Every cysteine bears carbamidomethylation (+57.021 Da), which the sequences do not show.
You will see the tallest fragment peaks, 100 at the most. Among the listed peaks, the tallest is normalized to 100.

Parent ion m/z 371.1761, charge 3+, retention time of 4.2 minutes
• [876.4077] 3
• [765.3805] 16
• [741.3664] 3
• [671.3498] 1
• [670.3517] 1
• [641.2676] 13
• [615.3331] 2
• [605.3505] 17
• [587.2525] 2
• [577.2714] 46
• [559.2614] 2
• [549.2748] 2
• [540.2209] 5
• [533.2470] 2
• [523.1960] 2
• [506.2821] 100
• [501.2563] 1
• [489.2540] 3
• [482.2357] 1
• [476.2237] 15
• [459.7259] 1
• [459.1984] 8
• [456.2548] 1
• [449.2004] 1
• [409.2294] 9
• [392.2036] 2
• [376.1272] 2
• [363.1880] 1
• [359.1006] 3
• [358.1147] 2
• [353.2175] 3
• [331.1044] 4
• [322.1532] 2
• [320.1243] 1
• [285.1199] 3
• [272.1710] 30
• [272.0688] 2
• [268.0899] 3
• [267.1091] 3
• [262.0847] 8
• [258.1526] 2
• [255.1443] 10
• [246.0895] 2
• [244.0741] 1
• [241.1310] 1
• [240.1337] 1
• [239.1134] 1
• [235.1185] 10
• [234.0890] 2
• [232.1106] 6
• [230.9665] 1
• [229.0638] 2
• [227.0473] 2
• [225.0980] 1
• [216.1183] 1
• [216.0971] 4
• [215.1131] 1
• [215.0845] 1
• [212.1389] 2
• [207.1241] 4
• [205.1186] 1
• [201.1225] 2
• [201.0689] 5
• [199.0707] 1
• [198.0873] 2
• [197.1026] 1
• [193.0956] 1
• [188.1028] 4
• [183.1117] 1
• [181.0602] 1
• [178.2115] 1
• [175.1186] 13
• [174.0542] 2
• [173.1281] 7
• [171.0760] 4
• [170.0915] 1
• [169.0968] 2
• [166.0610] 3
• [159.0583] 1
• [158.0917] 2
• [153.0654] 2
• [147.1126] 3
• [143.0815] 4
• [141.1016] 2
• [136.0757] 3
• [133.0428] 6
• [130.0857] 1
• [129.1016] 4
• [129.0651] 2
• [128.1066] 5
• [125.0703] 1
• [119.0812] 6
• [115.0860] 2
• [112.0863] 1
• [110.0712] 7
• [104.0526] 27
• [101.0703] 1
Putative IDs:
* MNTCVPHPR, probability 0.99
PTMs: only the fixed ones
Formula: C45H74N16O13S2
Calculated mass: 1110.5063 Da
Intensity explained: 56%
Bonds covered: 7 of 8
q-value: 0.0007
Observed mass: 1110.506 Da
Fragment matches:
ion	m/z
y1	175.1186
y2	272.1710
y3	409.2294
y3++	205.1186
y4	506.2821
y5	605.3505
y6	765.3805
b2	246.0895
y1-NH3	158.0917
y2-NH3	255.1443
y3-NH3	392.2036
y4-NH3	489.2540
b2-NH3	229.0638
internal-NT-CO	188.1028
internal-NT-H2O	198.0873
internal-PH-CO	207.1241
internal-NT	216.0971
internal-TC-CO	234.0890
internal-PH	235.1185
internal-TC-H2O	244.0741
internal-TC	262.0847
internal-NTC-H2O	358.1147
internal-NTC	376.1272
immonium M	104.0526
immonium H	110.0712
immonium R-NH3	112.0863
immonium C(cam)	133.0428

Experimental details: Proteins were cut into peptides with trypsin. Analysis was carried out on Orbitrap Fusion Lumos.